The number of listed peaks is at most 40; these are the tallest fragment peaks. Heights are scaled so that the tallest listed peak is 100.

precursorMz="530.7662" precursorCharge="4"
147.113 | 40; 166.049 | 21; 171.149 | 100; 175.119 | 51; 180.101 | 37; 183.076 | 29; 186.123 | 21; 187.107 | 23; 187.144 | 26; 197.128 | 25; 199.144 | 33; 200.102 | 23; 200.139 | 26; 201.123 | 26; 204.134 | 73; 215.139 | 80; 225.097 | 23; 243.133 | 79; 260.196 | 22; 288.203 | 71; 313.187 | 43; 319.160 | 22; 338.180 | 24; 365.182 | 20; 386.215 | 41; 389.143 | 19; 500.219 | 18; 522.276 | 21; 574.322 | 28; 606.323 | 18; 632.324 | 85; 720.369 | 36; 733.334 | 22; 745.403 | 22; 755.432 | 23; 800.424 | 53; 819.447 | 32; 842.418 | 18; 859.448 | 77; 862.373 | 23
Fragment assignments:
y1 +K 147.11
y2 +G 204.13
y3 +D 319.16
y7 733.33
y8 +E 862.37
y9^2 +H 500.22
b2 +AQ 200.10
y2-H2O 186.12
y2-NH3 187.11
b2-NH3 183.08
ID: AQQISHLVIMHEEGEVDGK
ID confidence: 90%
Calculated mass: 2119.0368 Da
Error: -0.5 ppm
Bond coverage: 7 of 18
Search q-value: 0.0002
Protein: Vinculin (VCL, P18206)
Residues: 17-35
Measured neutral mass: 2119.036 Da
Termini: one end was not made by the enzyme

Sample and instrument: The biological source of the sample is Homo sapiens. Experimental condition: material: cerebral thrombus; clinical group: acute ischemic stroke with large vessel occlusion; treatment: mechanical thrombectomy; extract: gel portion 130-40 kDa, in-gel tryptic digest. The digestion used trypsin. The fragmentation method was HCD, and the measurements were made on Q Exactive.